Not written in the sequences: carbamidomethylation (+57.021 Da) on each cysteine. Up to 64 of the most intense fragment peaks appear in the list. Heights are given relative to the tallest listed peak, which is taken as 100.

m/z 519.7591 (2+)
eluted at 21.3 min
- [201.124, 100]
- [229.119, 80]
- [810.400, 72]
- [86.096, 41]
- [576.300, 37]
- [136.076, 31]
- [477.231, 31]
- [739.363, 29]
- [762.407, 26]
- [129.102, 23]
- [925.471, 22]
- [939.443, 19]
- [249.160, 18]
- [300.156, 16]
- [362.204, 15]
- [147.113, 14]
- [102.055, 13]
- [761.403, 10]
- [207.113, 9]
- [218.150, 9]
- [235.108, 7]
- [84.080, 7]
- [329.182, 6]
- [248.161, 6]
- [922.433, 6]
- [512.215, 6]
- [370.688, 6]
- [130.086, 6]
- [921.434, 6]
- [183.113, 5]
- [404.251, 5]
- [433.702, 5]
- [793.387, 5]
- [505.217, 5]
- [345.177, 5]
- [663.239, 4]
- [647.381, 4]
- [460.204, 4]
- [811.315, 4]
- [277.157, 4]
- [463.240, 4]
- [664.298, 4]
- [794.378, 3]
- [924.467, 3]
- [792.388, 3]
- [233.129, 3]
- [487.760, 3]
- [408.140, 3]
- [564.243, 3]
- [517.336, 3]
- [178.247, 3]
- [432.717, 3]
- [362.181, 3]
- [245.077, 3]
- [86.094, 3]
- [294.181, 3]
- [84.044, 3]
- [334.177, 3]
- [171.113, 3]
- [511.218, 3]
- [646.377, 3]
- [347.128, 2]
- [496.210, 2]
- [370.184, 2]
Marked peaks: Imm-E-H2O 84.044, Imm-K-NH3 84.080, Imm-E 102.055, y1-H2O+ 129.102, y1-NH3+ 130.086, Imm-Y 136.076, y1+ 147.113, a2+ 201.124, int. AY-CO 207.113, b2+ 229.119, int. AY 235.108, y2+ 248.161, b3+ 300.156, int. AYV 334.177, y3-NH3+ 345.177, y3+ 362.204, y6++ 370.184, y4-NH3+ 460.204, y4+ 477.231, y5+ 576.300, y6+ 739.363, y7-H2O+ 792.388, y7+ 810.400, y8-H2O+ 921.434, y8-H2O+ isotope 922.433, y8+ 939.443
Possible identities:
1. VEAYVDNTK (confident)
PTMs: none
Elemental formula: C45H71N11O17
Precursor mass error: +0.7 ppm
Matched intensity: 69%
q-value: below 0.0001
Residues the ladder does not order: none
Likely also present: IYDEIKEK (2+), giving b2+ 277.157, y3+ 404.251, y4+ 517.336, y5+ 646.377, y6+ 761.403, b6+ 762.407, y7+ 924.467

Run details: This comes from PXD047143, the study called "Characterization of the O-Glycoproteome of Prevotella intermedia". Species sampled: Prevotella intermedia ATCC 25611 = DSM 20706. Recorded for this sample: strain: ATCC 25611. Digestion was done with trypsin. Acquisition was done on Orbitrap Fusion Lumos.